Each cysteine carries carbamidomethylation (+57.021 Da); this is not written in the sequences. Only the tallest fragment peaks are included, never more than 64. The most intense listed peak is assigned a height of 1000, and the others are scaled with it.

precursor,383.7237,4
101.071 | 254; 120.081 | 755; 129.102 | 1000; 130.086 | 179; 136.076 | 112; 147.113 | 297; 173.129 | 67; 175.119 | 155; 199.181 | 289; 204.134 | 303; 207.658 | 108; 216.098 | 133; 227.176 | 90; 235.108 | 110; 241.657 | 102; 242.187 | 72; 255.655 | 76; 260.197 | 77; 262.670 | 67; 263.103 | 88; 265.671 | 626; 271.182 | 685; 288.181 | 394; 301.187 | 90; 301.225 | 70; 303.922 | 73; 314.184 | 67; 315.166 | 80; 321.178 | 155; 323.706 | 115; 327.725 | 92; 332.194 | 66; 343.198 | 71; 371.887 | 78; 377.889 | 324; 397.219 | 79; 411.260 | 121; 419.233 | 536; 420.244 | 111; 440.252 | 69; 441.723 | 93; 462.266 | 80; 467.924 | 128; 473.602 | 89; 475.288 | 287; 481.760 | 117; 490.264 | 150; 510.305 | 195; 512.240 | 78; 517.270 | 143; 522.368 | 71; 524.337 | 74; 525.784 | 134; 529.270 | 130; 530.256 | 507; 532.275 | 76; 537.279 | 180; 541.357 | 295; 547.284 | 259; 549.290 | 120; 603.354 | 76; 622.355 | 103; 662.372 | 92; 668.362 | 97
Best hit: LKSLQGDKLEVSSK (90%)
Calculated monoisotopic mass: 1530.8617 Da; Precursor error: +2.6 ppm; Intensity explained: 23%; Source protein: Transforming growth factor-beta-induced protein ig-h3 (Tgfbi, P82198)
Ion assignments:
m/z 101.07: imm(Q)
m/z 129.10: y1-H2O
m/z 130.09: y1-NH3
m/z 147.11: y1
m/z 242.19: b2
m/z 301.23: a3
m/z 321.18: y3
m/z 420.24: y4
m/z 473.60: y13+++
m/z 481.76: y9++
m/z 537.28: y10-NH3++
m/z 549.29: y5
m/z 662.37: y6
Apparently also in the isolation window: VKDFLQSQGK, 3+, precursor 383.88. Ions: y2 204.13, y3 332.19, b3 343.20, b4 490.26, y5 547.28, b5 603.35

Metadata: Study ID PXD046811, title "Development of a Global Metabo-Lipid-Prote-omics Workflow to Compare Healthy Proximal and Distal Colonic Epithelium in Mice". The sample comes from Mus musculus. Sample details: genotype: wild type; health: healthy. Protein cleavage by trypsin. The mass spectrometer used was Q Exactive HF-X, with HCD as the fragmentation method.